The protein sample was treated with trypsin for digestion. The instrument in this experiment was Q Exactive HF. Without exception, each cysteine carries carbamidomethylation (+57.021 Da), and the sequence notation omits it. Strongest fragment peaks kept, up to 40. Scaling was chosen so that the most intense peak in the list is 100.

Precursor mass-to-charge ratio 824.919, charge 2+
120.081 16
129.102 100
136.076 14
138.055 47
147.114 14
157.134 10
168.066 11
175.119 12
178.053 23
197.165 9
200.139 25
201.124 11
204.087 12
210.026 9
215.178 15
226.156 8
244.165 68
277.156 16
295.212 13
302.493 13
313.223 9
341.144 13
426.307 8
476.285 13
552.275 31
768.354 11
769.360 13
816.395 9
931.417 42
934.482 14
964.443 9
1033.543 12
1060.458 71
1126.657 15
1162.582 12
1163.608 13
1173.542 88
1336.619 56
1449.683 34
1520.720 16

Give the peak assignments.
120.081 (immonium F) | 136.076 (immonium Y) | 175.119 (y(1)) | 200.139 (b(2)) | 277.156 (int LY) | 295.212 (b(3)-H2O) | 313.223 (b(3)) | 476.285 (b(4)) | 552.275 (y(4)) | 768.354 (y(6)) | 816.395 (prec-NH3++) | 931.417 (y(7)) | 1060.458 (y(8)) | 1173.542 (y(9)) | 1336.619 (y(10)) | 1449.683 (y(11)) | 1520.720 (y(12))

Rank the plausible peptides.
KALYLQ(+0.98)YTDETFR 99%

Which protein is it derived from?
Ceruloplasmin (CP, P00450), residues 69 to 81.

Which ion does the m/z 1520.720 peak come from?
m/z 1520.720 is identified as y(12), representing the last 12 residues (ALYLQYTDETFR), charge 1+.

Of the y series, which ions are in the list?
y1, y4, y6, y7, y8, y9, y10, y11 and y12.